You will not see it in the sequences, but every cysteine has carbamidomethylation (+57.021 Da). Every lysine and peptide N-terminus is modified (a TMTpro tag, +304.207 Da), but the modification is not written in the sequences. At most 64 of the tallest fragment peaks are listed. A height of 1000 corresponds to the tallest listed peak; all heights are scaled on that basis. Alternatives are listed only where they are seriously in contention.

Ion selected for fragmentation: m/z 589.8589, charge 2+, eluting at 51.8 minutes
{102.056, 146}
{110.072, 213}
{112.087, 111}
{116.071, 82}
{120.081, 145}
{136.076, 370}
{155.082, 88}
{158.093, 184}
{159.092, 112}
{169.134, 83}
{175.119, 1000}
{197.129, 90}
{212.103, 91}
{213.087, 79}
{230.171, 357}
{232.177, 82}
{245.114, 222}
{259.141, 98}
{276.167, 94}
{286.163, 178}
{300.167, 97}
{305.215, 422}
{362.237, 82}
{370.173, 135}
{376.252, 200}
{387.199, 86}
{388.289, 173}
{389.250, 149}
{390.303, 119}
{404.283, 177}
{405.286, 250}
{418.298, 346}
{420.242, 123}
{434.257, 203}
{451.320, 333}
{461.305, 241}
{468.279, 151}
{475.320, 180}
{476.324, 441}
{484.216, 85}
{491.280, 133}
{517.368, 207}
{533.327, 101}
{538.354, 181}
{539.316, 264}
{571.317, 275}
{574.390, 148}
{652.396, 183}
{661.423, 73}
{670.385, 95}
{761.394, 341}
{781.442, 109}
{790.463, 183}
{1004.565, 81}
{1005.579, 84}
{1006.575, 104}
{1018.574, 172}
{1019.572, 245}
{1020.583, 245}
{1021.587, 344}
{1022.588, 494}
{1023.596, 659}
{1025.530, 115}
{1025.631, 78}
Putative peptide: GVISEITR
Probability correct: 0.99
Modifications: only the fixed ones
Formula: C45[13C]7H92N12[15N]2O16
Precursor error: +3.5 ppm
Matched intensity: 23%
Cleavages seen: 7 of 7
Precursor neutral mass: 1177.703 Da
Fragment ions:
imm E 102.056
imm R-NH3 112.087
y1-NH3 158.093
y1 175.119
y2-NH3 259.141
y2 276.167
intact tag 305.215
b1 362.237
y3 389.250
b2 461.305
b3 574.390
b4 661.423
b5 790.463

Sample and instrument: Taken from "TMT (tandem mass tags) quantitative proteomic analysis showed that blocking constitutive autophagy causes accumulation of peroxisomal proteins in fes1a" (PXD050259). The sample was sourced from Arabidopsis thaliana. Protein cleavage by trypsin. How were the spectra acquired? On Q Exactive HF, using HCD.